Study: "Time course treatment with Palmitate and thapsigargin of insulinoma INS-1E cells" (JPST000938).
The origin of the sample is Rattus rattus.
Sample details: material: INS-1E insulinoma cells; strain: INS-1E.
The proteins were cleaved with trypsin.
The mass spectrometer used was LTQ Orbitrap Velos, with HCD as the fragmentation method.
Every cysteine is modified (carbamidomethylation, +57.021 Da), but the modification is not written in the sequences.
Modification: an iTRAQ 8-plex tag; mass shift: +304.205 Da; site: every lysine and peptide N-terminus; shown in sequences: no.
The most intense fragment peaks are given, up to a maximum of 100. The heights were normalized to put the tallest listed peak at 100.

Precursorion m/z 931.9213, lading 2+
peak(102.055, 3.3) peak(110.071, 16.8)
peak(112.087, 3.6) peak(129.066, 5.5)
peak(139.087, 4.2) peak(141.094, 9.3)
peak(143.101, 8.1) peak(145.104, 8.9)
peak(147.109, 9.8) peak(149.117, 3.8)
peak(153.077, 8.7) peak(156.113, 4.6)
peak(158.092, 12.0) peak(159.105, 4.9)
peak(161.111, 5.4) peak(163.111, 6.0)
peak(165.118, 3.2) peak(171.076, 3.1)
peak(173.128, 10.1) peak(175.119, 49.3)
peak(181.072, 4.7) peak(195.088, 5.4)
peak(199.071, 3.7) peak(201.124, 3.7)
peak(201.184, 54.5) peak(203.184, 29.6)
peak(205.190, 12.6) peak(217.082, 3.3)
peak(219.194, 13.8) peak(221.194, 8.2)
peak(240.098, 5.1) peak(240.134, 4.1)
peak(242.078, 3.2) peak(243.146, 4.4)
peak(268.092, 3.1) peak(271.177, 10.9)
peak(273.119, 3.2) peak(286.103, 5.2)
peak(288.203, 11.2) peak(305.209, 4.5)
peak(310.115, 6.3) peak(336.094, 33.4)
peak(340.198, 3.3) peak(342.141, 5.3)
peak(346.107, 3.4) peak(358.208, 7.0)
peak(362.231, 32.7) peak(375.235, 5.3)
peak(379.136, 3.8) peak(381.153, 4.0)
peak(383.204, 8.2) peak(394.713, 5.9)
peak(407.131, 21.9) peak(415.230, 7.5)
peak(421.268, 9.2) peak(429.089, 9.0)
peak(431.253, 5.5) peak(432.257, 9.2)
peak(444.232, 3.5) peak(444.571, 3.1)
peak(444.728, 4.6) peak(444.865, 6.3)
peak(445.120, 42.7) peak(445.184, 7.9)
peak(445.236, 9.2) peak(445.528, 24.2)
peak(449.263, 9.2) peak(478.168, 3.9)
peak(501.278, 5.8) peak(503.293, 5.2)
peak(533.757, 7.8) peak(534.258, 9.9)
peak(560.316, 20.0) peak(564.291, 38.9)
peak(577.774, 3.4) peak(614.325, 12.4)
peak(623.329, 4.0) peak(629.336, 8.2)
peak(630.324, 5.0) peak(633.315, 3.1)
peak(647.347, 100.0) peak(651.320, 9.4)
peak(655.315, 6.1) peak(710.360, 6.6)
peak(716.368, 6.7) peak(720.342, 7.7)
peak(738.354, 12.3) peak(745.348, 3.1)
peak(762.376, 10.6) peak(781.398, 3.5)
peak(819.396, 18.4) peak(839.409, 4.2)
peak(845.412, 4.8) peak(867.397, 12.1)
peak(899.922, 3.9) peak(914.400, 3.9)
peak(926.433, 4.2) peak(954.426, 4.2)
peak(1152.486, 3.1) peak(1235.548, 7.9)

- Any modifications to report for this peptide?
  Yes, namely oxidation on M8.

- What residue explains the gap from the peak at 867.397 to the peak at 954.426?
  They sit 87.029 apart, and that matches serine (S) (residue mass 87.032).

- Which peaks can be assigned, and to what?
  y1 +R = 175.12, y2 +I = 288.20, y3 +S = 375.24, y4 +G = 432.26, y5 +A = 503.29, y6 +G = 560.32, y7 +S = 647.35, y8 +D = 762.38, b1 +G = 362.23, b2 +S = 449.26, b3 +D = 564.29, b4 +S = 651.32, b5 +S = 738.35, b6 +E = 867.40, b7 +S = 954.43, y1-17 = 158.09, y2-17 = 271.18, y3-17 = 358.21, y4-17 = 415.23, y7-18 = 629.34, y7-17 = 630.32, y8-17 = 745.35, y9-64 = 845.41, y13-64 = 1235.55, b2-18 = 431.25, b4-18 = 633.32, b5-18 = 720.34, b9-64 = 1152.49, a2 = 421.27, a4 = 623.33, a5 = 710.36, a6 = 839.41, a7 = 926.43, p-64^2 = 899.92, SGAG internal = 273.12, imm. E = 102.06, imm. R-17 = 112.09, intact tag = 305.21

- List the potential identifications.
  GSDSSESM(ox)DSGAGSIR, 99%

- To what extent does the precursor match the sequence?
  The calculated m/z comes out at 931.9206, for an error of +0.7 ppm.

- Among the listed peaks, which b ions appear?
  b1, b2, b3, b4, b5, b6 and b7.

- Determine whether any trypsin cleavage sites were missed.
  No missed cleavages.